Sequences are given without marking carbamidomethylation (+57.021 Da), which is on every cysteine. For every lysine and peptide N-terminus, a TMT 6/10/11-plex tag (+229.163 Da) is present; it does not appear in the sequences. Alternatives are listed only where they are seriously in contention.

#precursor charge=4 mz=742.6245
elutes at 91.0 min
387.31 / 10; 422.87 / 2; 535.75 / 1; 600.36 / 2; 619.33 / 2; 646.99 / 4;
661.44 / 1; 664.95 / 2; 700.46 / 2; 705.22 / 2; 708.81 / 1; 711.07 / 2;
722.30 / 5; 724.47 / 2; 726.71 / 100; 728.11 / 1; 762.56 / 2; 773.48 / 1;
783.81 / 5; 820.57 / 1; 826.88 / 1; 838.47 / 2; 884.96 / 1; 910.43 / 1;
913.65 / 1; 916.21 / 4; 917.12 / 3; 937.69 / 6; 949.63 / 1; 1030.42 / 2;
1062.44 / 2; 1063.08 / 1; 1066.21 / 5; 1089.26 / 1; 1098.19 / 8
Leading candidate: AKDAPEEEAM[Oxidation]ESSVREDENK
Chance of being right: 99%
Mods: oxidation on M10; Monoisotopic mass: 2966.4747 Da; Share of listed intensity explained: 71%; Bond coverage: 5 of 19; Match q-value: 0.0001
Ion assignments: 619.33 is y_3, 646.99 is y_9²⁺, 1098.19 is y_17²⁺, 387.31 is b_3²⁺, 422.87 is b_4²⁺, 700.46 is b_9²⁺, 783.81 is b_17³⁺, 726.71 is y_17-H2O³⁺ or y_17-NH3³⁺

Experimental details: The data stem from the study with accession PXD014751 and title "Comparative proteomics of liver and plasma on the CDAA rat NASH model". Origin (species): Rattus norvegicus. Experimental condition: strain: Han Wistar (RjHan:WI); time: 12 weeks on diet; diet: CDAA and CSAA animals mixed in one TMT plex. The sample was digested using trypsin. MS/MS on Orbitrap Fusion Lumos, fragmentation by CID. Fragment tolerance: 0.5 m/z.